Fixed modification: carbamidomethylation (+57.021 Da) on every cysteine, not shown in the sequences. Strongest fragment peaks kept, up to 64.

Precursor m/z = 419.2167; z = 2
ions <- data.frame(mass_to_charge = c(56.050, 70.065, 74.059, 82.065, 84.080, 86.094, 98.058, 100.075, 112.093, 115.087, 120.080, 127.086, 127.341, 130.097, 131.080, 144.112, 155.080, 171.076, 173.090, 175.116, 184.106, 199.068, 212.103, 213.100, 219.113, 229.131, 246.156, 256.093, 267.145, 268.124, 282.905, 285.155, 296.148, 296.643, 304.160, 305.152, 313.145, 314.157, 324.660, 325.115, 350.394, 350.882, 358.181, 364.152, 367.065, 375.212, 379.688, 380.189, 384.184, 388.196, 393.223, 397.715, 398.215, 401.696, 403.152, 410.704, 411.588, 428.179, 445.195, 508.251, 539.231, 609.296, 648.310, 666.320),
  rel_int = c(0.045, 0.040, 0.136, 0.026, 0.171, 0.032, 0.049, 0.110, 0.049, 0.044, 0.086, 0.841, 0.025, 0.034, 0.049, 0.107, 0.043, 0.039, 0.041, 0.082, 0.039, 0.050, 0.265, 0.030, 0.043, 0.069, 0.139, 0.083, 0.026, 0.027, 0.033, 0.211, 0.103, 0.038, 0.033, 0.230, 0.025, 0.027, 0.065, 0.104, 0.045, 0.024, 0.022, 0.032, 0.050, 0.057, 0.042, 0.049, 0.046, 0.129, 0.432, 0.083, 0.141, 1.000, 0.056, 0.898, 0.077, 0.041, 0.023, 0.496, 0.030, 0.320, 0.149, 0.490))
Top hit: K[Carbamyl]GTDFAR
Chance of being right: 70%
Other contenders: [Carbamyl]-KGTDFAR (20%)
The doubt is over which residue is modified.
Organism: Haloferax mediterranei
Precursor neutral mass: 836.419 Da
Fragment ions, assuming the first: parent-NH3++ = 410.704, y4 = 508.251, y6 = 666.320, y3 = 393.223, y5 = 609.296, b2-NH3 = 212.103, y5++ = 305.152, y6-H2O = 648.310, y2 = 246.156, T immonium = 74.059, a1 = 144.112, y5-H2O++ = 296.148, F immonium = 120.080, y1 = 175.116, b2 = 229.131, y6-H2O++ = 324.660, y3-H2O = 375.212, internal-FA = 219.113, b4-NH3 = 428.179, b5++ = 296.643, internal-TDF = 364.152, b3-NH3 = 313.145

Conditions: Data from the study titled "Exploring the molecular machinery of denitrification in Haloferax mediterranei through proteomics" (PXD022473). Species of origin: Haloferax mediterranei ATCC 33500. The sample: strain: R-4 (ATCC 33500); material: membrane fraction (detergent micelles); genotype: wild type; treatment: anaerobic with 50 mM nitrate (denitrifying); time: 6 days anaerobic incubation; medium: 20% salt water with 0.5% yeast extract; extract: Triton X-100 solubilised membrane proteins; method: reversed-phase peptide LC, positive ESI QTOF, Auto MS/MS. The digestion used trypsin. Dissociation method: CID.